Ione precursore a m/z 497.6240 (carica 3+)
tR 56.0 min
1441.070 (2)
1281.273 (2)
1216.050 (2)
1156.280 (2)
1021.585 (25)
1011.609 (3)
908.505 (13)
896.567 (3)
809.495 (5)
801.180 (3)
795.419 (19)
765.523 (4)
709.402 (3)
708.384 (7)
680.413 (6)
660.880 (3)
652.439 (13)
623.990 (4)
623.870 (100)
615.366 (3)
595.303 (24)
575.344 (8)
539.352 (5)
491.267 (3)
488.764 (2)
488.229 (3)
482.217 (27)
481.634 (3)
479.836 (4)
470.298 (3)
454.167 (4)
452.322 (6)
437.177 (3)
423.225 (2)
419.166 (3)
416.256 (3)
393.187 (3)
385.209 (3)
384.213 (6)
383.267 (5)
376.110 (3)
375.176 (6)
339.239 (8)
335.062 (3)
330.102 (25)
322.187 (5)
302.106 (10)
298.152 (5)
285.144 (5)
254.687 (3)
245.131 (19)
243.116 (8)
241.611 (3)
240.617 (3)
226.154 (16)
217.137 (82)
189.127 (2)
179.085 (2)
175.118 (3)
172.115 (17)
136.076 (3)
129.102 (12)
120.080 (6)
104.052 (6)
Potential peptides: {"MIPKLLSLLC(cam)FR": "confident, 99%"}
PTMs: carbamidomethylation on C10
Chemical formula: C69H119N17O15S2
Monoisotopic mass: 1489.8513 Da
Precursor mass error: -0.8 ppm
Stretches of unproven order: none
Explained peaks:
1441.070 (2) <?>
1281.273 (2) <?>
1216.050 (2) <?>
1156.280 (2) <?>
1021.585 (25) <y8>
1011.609 (3) <?>
908.505 (13) <y7>
896.567 (3) <b8>
809.495 (5) <?>
801.180 (3) <?>
795.419 (19) <y6>
765.523 (4) <?>
709.402 (3) <?>
708.384 (7) <y5>
680.413 (6) <y11++>
660.880 (3) <?>
652.439 (13) <int PKLLSL>
623.990 (4) <?>
623.870 (100) <y10++>
615.366 (3) <?>
595.303 (24) <y4>
575.344 (8) <y9++>
539.352 (5) <int PKLLS>
491.267 (3) <?>
488.764 (2) <?>
488.229 (3) <?>
482.217 (27) <y3>
481.634 (3) <?>
479.836 (4) <?>
470.298 (3) <?>
454.167 (4) <?>
452.322 (6) <int IPKL>
437.177 (3) <?>
423.225 (2) <?>
419.166 (3) <?>
416.256 (3) <?>
393.187 (3) <?>
385.209 (3) <?>
384.213 (6) <?>
383.267 (5) <?>
376.110 (3) <?>
375.176 (6) <?>
339.239 (8) <int IPK>
335.062 (3) <?>
330.102 (25) <?>
322.187 (5) <y2>
302.106 (10) <?>
298.152 (5) <y4++>
285.144 (5) <?>
254.687 (3) <?>
245.131 (19) <b2>
243.116 (8) <?>
241.611 (3) <y3++>
240.617 (3) <?>
226.154 (16) <int PK>
217.137 (82) <a2>
189.127 (2) <?>
179.085 (2) <?>
175.118 (3) <y1>
172.115 (17) <?>
136.076 (3) <?>
129.102 (12) <?>
120.080 (6) <imm F>
104.052 (6) <imm M>

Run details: Recorded for this sample: run type: standard. MS2 fragmentation method: HCD. The peptides are synthetic standards.